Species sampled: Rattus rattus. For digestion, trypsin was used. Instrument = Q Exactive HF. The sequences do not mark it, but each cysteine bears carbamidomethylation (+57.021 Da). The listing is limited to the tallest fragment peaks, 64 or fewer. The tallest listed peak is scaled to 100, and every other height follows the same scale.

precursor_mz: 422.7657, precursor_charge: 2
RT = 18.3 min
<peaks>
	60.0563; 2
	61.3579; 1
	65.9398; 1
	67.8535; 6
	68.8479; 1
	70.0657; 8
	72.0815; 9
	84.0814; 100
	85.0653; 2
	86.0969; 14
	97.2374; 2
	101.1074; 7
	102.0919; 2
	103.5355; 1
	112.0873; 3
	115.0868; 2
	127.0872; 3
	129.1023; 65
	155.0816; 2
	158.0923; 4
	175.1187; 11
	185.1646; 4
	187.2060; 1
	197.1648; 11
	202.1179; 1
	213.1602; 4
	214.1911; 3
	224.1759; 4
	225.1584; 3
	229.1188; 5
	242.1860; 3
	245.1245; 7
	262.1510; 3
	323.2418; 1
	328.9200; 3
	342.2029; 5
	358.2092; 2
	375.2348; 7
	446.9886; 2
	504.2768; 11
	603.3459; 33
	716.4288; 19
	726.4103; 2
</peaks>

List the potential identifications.
1) KLVEISR [very high, 99%]

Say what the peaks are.
84.0814 = immonium K-17; 603.3459 = y5; 716.4288 = y6; 86.0969 = immonium L/I; 504.2768 = y4; 175.1187 = y1; 72.0815 = immonium V; 375.2348 = y3; 101.1074 = a1; 245.1245 = y2-17; 342.2029 = internal LVE; 158.0923 = y1-17; 224.1759 = b2-18; 225.1584 = b2-17; 242.1860 = b2; 112.0873 = immonium R-17; 214.1911 = a2; 262.1510 = y2; 358.2092 = y3-17; 323.2418 = b3-18

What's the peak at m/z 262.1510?
m/z 262.1510 is y2: the last 2 residues (SR), charge 1+.

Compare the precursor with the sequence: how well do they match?
Calculated m/z: 422.7662; error: -1.1 ppm.